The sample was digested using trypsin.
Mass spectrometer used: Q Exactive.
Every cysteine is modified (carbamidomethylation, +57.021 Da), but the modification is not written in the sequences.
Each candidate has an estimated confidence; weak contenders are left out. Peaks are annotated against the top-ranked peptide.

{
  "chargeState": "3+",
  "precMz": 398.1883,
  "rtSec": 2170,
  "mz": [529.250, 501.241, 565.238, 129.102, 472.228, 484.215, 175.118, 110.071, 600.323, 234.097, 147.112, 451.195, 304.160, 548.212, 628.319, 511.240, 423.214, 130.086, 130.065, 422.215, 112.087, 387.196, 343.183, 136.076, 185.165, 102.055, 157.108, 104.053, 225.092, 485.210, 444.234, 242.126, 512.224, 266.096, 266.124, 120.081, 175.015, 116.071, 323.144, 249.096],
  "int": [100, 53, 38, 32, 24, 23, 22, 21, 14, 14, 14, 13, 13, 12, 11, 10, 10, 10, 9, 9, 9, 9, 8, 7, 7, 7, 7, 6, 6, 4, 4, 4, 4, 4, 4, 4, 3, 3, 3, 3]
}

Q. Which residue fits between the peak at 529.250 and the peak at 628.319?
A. The distance between the peaks is 99.069, which fits the residue mass of valine (V), 99.068.

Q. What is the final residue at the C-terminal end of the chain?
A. Arginine (R)

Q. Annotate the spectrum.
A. 102.06 is immonium E, 104.05 is immonium M, 112.09 is immonium R-NH3, 157.11 is y1-H2O, 175.12 is y1, 304.16 is y2, 343.18 is b2, 387.20 is y3-CH4SO, 444.23 is a3, 451.20 is y3, 472.23 is b3, 501.24 is y4-CH4SO, 511.24 is b4-H2O, 512.22 is b4-NH3, 529.25 is b4, 548.21 is y4-NH3, 565.24 is y4, 600.32 is a5, 628.32 is b5

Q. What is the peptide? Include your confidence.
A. RWEGVNM[Oxidation]ER, probability 99%

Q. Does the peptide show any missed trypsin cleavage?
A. 1, after R1.